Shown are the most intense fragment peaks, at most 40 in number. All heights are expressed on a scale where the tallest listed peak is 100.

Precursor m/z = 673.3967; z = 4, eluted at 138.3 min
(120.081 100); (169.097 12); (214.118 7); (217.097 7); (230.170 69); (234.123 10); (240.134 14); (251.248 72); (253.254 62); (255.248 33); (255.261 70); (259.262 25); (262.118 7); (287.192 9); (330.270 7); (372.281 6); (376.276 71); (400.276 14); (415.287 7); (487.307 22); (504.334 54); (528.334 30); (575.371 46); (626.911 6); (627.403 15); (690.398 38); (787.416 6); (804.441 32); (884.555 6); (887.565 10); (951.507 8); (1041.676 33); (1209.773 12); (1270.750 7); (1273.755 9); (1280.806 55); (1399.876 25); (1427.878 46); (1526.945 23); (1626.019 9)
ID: [TMT6plex]-GLQVGK[TMT6plex]PAAFVVNFNDAQK[TMT6plex]
P(correct): 99%
PTMs: a TMT 6/10/11-plex tag on the N-terminus, a TMT 6/10/11-plex tag on K6 and a TMT 6/10/11-plex tag on K19
Elemental formula: C115[13C]12H203N28[15N]3O32
Mass error: +2.0 ppm
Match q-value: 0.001
Protein: Calponin-homology (CH) domain-containing protein (MGAL_10B092334B, A0A8B6CEG0)
Location: 2429-2447
Species: Mytilus galloprovincialis
Order not fixed by the main ion series: G5-K6, P7-A8
Ions assigned:
mz,ion
120.081,imm. F
169.097,int PA
214.118,int VN
230.170,cleaved tag
234.123,int NF-CO
240.134,int PAA
262.118,int NF
287.192,b1
372.281,a2
376.276,y1
400.276,b2
415.287,int GK[TMT6plex]
487.307,y2-NH3
504.334,y2
528.334,b3
575.371,y3
627.403,b4
690.398,y4
787.416,y5-NH3
804.441,y5
951.507,y6
1041.676,b6
1209.773,b8
1280.806,b9
1399.876,a10
1427.878,b10
1526.945,b11
1626.019,b12

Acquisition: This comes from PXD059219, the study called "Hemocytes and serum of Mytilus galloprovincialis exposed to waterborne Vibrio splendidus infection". The biological source of the sample is Mytilus galloprovincialis. Conditions of this sample: run type: fraction series; material: hemocytes; tmt mix: 5 control and 5 Vibrio splendidus infected pools; fraction: high pH fraction 8. Proteolysis was carried out with trypsin. The peptides were measured on LTQ Orbitrap Elite.